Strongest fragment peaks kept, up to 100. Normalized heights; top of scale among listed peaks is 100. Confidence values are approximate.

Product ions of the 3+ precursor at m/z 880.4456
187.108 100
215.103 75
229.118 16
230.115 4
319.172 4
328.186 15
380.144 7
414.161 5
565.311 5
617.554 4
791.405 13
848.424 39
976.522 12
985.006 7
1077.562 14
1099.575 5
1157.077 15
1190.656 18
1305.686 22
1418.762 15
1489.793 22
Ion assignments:
- y3 +GSR, 319.172
- y5 +VF, 565.311
- y7 +PE, 791.405
- y8 +G, 848.424
- y9 +K, 976.522
- y10 +T, 1077.562
- y11 +L, 1190.656
- y12 +D, 1305.686
- y13 +L, 1418.762
- y14 +A, 1489.793
- b2 +DV, 215.103
- b3 +I, 328.186
- a2, 187.108
- ID internal, 229.118
- TQ internal, 230.115
- SYE internal, 380.144
Proposed peptides:
- DVIDTQSYEVALDLTKGPEVFGSR: 99%
Mods: none; Molecular formula: C116H183N29O41; Monoisotopic mass: 2638.3126 Da; Intensity explained: 91%; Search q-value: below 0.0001

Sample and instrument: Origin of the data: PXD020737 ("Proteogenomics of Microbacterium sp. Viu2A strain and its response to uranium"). Sample: Microbacterium sp. Sample conditions: strain: Viu2A. The protease used was trypsin. The instrument used was Q Exactive HF.